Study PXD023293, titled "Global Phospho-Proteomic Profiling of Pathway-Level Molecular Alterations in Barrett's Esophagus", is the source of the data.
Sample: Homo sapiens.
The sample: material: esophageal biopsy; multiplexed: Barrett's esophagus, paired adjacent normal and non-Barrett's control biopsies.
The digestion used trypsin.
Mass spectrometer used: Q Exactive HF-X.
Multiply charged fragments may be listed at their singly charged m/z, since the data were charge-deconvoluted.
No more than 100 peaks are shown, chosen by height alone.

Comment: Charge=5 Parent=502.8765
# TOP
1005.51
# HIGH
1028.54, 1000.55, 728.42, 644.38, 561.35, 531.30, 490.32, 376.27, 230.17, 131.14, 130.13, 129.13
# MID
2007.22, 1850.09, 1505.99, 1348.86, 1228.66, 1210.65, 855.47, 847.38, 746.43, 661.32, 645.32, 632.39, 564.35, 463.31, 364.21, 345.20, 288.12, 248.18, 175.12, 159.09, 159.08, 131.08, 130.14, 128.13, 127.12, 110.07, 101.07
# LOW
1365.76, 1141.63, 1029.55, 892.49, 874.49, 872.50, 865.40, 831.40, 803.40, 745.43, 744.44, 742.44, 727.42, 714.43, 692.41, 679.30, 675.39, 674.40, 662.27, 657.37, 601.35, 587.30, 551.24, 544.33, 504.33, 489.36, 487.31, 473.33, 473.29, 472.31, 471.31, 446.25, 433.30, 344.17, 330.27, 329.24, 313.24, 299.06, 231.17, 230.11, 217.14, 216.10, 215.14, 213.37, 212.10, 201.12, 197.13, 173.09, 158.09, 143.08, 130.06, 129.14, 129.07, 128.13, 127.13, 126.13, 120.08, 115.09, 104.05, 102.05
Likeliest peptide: SAELNK[TMT6plex]EVSTNTAMIQTSK[TMT6plex] (0.90)
Formula: C100[13C]8H186N26[15N]2O37S
Calculated monoisotopic mass: 2509.3463 Da
Precursor mass error: -0.1 ppm
Bonds covered: 7 of 18
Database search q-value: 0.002
Protein's organism: Homo sapiens
Observed mass: 2509.346 Da
Peak labels: imm Q = 101.07; imm E = 102.05; imm M = 104.05; reporter ion = 126.13; reporter ion = 127.12; reporter ion = 127.13; reporter ion = 128.13; reporter ion = 128.13; reporter ion = 129.13; reporter ion = 129.14; reporter ion = 130.13; reporter ion = 130.14; reporter ion = 131.14; b2+ = 159.08; whole tag = 230.17; whole tag isotope = 231.17; b3+ = 288.12; y1+ = 376.27; y2+ = 463.31; y3+ = 564.35; y4-H2O+ = 674.40; y4-NH3+ = 675.39; y4+ = 692.41; b6-NH3+ = 855.47; b6+ = 872.50